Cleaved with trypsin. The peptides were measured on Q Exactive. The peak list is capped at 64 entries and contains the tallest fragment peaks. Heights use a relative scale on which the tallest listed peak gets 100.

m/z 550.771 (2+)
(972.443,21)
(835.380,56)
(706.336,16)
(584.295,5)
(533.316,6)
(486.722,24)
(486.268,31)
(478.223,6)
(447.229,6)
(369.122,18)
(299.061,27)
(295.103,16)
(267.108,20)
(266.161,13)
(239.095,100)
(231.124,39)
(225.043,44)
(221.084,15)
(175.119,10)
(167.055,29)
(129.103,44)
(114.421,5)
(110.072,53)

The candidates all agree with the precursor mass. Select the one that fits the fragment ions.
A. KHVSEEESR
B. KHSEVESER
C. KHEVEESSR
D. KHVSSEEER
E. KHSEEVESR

KHEVEESSR, choice C. b and y ions matched: 5 for A, 5 for B, 7 for C, 5 for D and 5 for E.

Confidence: 0.99
Peak annotations:
  175.119 y1 +R
  478.223 y4 +ESS
  706.336 y6 +VE
  835.380 y7 +E
  972.443 y8 +H
  486.722 y8^2
  266.161 b2 +KH
  110.072 Imm-H